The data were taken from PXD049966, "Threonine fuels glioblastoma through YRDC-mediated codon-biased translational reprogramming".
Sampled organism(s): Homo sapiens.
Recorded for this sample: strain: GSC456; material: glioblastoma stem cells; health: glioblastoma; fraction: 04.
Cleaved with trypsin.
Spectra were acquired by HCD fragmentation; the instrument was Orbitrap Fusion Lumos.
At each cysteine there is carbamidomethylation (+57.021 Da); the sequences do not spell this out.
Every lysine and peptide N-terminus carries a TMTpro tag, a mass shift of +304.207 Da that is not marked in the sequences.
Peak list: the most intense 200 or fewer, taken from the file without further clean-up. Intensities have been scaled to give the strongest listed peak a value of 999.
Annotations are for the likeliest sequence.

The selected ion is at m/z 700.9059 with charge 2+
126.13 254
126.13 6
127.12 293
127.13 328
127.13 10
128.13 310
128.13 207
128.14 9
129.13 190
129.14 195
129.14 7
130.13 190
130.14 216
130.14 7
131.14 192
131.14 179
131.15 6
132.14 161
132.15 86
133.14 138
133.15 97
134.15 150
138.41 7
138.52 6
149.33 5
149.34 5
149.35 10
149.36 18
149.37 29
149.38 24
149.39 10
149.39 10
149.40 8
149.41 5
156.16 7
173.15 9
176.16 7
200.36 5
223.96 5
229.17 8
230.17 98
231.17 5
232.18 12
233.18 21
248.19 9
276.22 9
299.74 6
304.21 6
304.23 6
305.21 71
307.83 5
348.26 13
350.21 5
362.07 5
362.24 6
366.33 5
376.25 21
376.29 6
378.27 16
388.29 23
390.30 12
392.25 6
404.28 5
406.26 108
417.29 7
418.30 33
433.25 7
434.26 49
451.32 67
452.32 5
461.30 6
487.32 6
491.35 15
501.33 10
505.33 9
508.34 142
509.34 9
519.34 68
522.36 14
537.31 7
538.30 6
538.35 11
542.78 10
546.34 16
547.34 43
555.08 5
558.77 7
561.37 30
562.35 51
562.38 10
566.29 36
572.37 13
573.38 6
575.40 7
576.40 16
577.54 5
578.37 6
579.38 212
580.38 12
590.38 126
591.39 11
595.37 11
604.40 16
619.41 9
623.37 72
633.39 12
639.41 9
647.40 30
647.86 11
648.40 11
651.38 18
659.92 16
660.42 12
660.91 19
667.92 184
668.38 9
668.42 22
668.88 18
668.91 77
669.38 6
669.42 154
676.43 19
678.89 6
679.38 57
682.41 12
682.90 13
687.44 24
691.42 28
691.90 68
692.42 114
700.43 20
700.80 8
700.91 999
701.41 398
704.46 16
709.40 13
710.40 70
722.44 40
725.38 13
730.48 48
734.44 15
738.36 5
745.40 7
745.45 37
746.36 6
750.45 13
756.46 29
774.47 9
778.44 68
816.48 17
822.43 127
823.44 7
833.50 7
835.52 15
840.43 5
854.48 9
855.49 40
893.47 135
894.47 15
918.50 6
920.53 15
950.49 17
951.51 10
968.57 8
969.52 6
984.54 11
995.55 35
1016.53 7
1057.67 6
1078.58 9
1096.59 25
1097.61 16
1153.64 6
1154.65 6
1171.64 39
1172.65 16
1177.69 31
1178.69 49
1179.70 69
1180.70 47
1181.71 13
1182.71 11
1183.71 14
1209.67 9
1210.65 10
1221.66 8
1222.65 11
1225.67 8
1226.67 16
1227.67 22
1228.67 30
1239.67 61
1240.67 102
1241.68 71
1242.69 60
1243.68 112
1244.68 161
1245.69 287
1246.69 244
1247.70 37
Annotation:
- y1 +K, 451.32
- y2 +G, 508.34
- y3 +D, 623.37
- y4 +V, 722.44
- y5 +L, 835.52
- y6 +C, 995.55
- b1 +T, 406.26
- b2 +C, 566.29
- b3 +L, 679.38
- b4 +V, 778.44
- b5 +D, 893.47
- b6 +G, 950.49
- a1, 378.27
- a2, 538.30
- a3, 651.38
- a4, 750.45
- precursor-H2O^2, 691.90
- precursor^2, 700.91
- whole tag, 305.21
- tag reporter, 126.13
- tag reporter, 126.13
- tag reporter, 127.12
- tag reporter, 127.13
- tag reporter, 127.13
- tag reporter, 128.13
- tag reporter, 128.13
- tag reporter, 128.14
- tag reporter, 129.13
- tag reporter, 129.14
- tag reporter, 129.14
- tag reporter, 130.13
- tag reporter, 130.14
- tag reporter, 130.14
- tag reporter, 131.14
- tag reporter, 131.14
- tag reporter, 131.15
- tag reporter, 132.14
- tag reporter, 132.15
- tag reporter, 133.14
- tag reporter, 133.15
- tag reporter, 134.15
- y1 iso1, 452.32
- y2 iso1, 509.34
- precursor^2 iso1, 701.41
- b5 iso1, 894.47
Top hit: TCLVDGK
Conf.: 50%
Next best: TCIVDGK 50%
These differ only by I and L, which have the same mass.
Measured neutral mass: 1399.797 Da
Likely interfering peptide: EIYPGSK [z=2] - y2 538.35, b2 547.34, y3 595.37, y4 692.42, b3 710.40, y5 855.49, b6 951.51, y6 968.57